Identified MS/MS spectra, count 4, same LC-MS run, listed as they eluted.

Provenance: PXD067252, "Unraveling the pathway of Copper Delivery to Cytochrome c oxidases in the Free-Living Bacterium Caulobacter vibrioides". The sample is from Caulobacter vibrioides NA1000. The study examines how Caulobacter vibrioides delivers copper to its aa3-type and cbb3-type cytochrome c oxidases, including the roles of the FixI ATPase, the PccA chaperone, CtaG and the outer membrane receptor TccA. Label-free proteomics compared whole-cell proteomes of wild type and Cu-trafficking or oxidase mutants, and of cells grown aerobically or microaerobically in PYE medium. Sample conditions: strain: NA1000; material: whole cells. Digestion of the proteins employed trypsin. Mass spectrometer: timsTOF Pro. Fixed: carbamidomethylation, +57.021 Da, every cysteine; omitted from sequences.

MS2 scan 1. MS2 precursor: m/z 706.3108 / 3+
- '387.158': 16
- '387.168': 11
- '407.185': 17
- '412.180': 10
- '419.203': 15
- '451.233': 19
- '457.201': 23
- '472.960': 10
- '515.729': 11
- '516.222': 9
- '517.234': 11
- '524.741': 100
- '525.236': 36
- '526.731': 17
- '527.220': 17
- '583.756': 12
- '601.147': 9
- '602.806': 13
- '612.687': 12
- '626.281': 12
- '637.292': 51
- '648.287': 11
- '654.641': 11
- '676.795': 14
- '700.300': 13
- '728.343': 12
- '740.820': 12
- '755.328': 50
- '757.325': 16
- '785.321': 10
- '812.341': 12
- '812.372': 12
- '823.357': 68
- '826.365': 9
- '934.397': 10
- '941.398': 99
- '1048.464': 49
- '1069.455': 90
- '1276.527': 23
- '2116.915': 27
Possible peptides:
* DDRPAAEGEQPQGEGEFRE - 0.99
Backbone bonds with an ion: 10 of 18 | Specificity: one end was not made by the enzyme
Assignments:
  451.233 y3+
  637.292 y5+
  823.357 y7+
  412.180 y7++
  1048.464 y9+
  524.741 y9++
  387.158 b3+
  626.281 b6+
  755.328 b7+
  812.341 b8+
  941.398 b9+
  1069.455 b10+
  583.756 b11++
  740.820 b14++
  934.397 y8-NH3+
  515.729 y9-H2O++
  516.222 y9-NH3++
  700.300 prec-H2O+++
  2116.915 prec+

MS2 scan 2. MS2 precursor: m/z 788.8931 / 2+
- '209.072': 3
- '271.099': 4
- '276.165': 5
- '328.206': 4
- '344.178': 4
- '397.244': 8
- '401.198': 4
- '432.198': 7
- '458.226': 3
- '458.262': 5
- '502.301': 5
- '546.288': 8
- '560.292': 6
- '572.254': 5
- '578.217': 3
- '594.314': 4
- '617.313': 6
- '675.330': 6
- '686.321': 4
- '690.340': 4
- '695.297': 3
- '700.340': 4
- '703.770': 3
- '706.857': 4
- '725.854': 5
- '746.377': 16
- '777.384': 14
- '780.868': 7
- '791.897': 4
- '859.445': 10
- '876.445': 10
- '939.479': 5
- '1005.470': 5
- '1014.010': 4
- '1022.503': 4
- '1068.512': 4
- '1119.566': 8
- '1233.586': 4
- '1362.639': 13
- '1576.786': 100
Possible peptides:
* TLEGGPYIAQ[Deamidated]EAQAK - 0.95
Backbone bonds with an ion: 9 of 14
Assignments:
  546.288 y5+
  675.330 y6+
  746.377 y7+
  859.445 y8+
  1022.503 y9+
  1119.566 y10+
  560.292 y10++
  617.313 y12++
  1362.639 y13+
  344.178 b3+
  401.198 b4+
  458.226 b5+
  1005.470 y9-NH3+
  700.340 b7-H2O+
  1576.786 prec+

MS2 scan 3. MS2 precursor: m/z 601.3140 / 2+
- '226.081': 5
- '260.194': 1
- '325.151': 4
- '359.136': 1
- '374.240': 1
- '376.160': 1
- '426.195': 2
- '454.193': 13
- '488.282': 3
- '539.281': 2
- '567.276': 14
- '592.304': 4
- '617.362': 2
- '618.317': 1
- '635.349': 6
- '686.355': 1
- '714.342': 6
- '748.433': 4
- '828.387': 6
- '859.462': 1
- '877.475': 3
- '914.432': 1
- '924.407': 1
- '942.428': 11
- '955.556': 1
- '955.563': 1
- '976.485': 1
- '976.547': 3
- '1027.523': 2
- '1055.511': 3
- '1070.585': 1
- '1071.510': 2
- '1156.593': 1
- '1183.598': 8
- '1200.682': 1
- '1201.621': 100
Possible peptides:
* QD[Dehydrated]VEIFNNLK - 0.85
* another sequence or form - 0.15
Backbone bonds with an ion: 8 of 9
Assignments:
  260.194 y2+
  374.240 y3+
  488.282 y4+
  635.349 y5+
  748.433 y6+
  877.475 y7+
  976.547 y8+
  226.081 b2+
  325.151 b3+
  454.193 b4+
  567.276 b5+
  714.342 b6+
  828.387 b7+
  942.428 b8+
  1055.511 b9+
  618.317 y5-NH3+
  859.462 y7-H2O+
  426.195 a4+
  539.281 a5+
  914.432 a8+
  1027.523 a9+
  592.304 prec-H2O++
  1201.621 prec+
  376.160 internal-FNN

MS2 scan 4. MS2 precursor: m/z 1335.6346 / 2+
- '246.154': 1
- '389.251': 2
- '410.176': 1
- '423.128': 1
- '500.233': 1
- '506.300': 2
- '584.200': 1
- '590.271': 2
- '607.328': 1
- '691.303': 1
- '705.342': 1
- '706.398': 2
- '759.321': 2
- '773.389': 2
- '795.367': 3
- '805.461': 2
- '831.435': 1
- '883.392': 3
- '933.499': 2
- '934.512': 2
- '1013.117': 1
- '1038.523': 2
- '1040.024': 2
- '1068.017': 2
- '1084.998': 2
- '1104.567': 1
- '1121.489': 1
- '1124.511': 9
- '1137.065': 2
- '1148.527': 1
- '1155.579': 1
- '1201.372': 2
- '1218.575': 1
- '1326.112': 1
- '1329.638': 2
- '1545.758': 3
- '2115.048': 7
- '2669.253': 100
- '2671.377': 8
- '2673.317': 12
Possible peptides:
* LVYCVCSLEPEEGEAQVEAFLAR as its M+1 isotope - 0.90
Backbone bonds with an ion: 7 of 22
Assignments:
  246.154 y2+
  506.300 y4+
  706.398 y6+
  805.461 y7+
  933.499 y8+
  1545.758 y14+
  773.389 y14++
  795.367 b6+
  1124.511 b9+
  1326.112 prec-H2O++
  2669.253 prec+